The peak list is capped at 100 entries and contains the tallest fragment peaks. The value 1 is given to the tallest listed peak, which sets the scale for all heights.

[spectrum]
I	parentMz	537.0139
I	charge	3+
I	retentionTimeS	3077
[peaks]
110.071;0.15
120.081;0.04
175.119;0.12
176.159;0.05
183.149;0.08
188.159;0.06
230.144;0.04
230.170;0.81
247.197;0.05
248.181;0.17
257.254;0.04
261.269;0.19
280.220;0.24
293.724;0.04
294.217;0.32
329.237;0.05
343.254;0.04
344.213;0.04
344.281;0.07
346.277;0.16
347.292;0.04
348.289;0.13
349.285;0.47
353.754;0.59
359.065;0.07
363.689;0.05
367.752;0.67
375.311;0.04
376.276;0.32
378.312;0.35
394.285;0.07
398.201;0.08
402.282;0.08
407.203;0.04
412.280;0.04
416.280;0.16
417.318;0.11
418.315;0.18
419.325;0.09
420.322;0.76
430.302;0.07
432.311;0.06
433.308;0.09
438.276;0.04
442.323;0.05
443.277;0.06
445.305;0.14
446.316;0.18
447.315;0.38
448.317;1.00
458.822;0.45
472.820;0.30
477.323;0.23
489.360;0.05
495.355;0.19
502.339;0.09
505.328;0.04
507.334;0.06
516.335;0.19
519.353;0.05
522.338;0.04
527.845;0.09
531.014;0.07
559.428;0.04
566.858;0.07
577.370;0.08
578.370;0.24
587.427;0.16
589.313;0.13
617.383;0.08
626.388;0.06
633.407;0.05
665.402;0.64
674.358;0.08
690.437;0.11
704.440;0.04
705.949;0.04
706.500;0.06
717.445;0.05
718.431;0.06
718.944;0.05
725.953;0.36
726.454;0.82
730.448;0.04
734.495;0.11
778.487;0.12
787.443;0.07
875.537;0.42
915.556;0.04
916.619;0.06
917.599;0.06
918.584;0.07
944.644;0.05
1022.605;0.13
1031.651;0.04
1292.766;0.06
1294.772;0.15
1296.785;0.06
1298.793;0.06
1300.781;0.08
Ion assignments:
m/z 376.276: y1 +K[TMT6plex]
m/z 477.323: y2 +T
m/z 578.370: y3 +T
m/z 665.402: y4 +S
m/z 778.487: y5 +I
m/z 875.537: y6 +P
m/z 438.276: y6^2
m/z 1022.605: y7 +F
m/z 587.427: b1 +[TMT6plex]-K[TMT6plex]
m/z 294.217: b1^2
m/z 734.495: b2 +F
m/z 367.752: b2^2
m/z 416.280: b3^2 +P
m/z 472.820: b4^2 +I
m/z 516.335: b5^2 +S
m/z 566.858: b6^2 +T
m/z 617.383: b7^2 +T
m/z 507.334: b5-H2O^2
m/z 559.428: a1
m/z 706.500: a2
m/z 531.014: precursor-H2O^3
m/z 120.081: imm. F
m/z 230.170: cleaved tag
Best hit: [TMT6plex]-K[TMT6plex]FPISTTK[TMT6plex]
Probability correct: 99%
Other contenders: -
Formula: C67[13C]12H132N13[15N]3O18 | Bond coverage: 7 of 7 | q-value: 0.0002 | Protein match: Protein phosphatase 1 regulatory subunit 12A (Ppp1r12a, Q9DBR7) | Protein positions: 413-420 | Taxon: Mus musculus | Precursor neutral mass: 1608.020 Da | Order not shown by the fragments: none

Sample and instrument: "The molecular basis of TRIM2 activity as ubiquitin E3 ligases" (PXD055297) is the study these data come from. Species listed for the study: Homo sapiens and Mus musculus. Recorded for this sample: method: TMT isobaric labelling, high pH reversed-phase fractionation, nanoLC-MS/MS DDA; fraction: fraction 7. Digestion enzyme: trypsin. Precursors were fragmented using HCD.